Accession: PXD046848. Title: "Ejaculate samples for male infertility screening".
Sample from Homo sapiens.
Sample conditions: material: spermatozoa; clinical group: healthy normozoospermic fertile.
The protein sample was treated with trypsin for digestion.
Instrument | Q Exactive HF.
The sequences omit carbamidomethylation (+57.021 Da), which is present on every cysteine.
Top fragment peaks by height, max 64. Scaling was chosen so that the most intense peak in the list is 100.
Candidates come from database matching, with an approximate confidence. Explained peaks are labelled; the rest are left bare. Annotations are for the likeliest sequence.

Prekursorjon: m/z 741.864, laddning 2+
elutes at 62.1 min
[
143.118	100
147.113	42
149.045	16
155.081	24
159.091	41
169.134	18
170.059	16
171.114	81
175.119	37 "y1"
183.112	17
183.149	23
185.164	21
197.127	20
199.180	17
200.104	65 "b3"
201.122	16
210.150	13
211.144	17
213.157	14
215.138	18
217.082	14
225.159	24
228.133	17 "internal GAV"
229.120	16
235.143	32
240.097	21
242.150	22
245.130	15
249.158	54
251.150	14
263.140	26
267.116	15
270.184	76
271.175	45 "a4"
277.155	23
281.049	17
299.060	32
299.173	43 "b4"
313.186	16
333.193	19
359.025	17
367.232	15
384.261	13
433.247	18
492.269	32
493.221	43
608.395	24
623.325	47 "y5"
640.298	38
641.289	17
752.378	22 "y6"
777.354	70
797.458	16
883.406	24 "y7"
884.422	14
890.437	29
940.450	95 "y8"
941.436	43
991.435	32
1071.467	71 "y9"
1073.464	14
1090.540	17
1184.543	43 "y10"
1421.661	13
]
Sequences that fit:
1. AGAVLMGMEGPFFR 99%
PTMs: none
Intensity explained: 27%
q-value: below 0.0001
Organism: Homo sapiens
Precursor neutral mass: 1481.713 Da
Further peaks fit a co-eluting peptide: GLVYIQQTDDSLIHFCWK (3+), giving 147.113 [y1]; 171.114 [b2]; 333.193 [y2]; 433.247 [b4]; 493.221 [y3]; 777.354 [y5]; 890.437 [y6]